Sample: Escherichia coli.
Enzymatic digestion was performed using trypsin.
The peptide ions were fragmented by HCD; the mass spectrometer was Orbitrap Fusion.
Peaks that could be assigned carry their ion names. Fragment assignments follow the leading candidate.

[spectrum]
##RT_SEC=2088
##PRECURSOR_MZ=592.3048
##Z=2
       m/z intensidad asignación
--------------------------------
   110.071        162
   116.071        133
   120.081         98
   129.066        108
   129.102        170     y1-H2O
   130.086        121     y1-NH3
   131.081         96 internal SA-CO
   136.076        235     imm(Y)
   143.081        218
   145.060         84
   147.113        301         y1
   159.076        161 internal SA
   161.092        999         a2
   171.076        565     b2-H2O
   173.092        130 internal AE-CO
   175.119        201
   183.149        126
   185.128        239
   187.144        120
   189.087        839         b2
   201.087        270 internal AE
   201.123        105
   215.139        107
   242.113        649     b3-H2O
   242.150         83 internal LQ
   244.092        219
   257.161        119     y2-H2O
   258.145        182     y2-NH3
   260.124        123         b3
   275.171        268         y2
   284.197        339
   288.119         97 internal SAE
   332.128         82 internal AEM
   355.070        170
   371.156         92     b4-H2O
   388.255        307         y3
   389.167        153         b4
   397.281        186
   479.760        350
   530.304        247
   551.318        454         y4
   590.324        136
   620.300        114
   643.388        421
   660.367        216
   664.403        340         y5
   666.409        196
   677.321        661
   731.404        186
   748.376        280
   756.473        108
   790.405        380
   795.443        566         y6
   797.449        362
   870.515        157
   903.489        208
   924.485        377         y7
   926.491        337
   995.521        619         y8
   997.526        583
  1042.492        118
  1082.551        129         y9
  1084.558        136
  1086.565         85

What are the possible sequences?
1. TSAEMLYLQK | near certain, 99%

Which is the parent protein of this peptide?
Mannosyl-3-phosphoglycerate phosphatase (yedP, Q8XB99), residues 50 to 59.